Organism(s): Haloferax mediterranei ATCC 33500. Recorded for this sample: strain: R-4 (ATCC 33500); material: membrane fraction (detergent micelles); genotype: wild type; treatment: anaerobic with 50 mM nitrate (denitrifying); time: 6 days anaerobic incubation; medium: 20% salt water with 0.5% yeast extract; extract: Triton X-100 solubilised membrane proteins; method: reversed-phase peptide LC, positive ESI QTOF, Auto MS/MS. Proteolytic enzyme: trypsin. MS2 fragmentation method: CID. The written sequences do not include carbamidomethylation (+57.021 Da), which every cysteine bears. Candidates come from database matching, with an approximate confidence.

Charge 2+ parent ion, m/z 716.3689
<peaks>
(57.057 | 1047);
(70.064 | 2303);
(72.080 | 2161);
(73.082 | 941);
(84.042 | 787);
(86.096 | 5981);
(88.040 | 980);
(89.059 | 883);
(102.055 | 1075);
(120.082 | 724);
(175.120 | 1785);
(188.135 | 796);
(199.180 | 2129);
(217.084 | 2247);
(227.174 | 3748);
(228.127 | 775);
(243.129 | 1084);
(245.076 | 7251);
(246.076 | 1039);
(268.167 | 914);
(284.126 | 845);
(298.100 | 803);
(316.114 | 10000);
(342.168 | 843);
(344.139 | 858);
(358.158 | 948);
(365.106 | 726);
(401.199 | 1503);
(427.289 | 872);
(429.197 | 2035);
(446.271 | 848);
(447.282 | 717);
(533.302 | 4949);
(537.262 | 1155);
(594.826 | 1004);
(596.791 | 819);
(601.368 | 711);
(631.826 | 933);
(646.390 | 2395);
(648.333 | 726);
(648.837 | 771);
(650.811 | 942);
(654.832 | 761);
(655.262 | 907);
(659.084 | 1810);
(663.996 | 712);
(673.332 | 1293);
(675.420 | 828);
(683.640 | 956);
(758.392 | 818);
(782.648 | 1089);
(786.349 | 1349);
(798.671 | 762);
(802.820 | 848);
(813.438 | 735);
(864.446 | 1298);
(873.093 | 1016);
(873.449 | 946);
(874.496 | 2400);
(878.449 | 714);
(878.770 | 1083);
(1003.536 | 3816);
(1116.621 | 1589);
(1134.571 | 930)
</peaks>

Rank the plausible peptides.
DEAIEDLLSTGIR
Probability: 99%
Alternatives: none

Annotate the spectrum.
316.114	b3
245.076	b2
86.096	Imm-L/I
533.302	y5
1003.536	y9
227.174	LL internal
874.496	y8
646.390	y6
217.084	a2
199.180	LL-CO internal
429.197	b4
175.120	y1
1116.621	y10
401.199	a4
786.349	b7
102.055	Imm-E
88.040	a1
358.158	IED internal
446.271	y4
298.100	b3-H2O

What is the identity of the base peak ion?
mz=316.114; ion=b3; description=the first 3 residues (DEA), charge 1+

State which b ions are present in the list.
b2, b3, b4 and b7.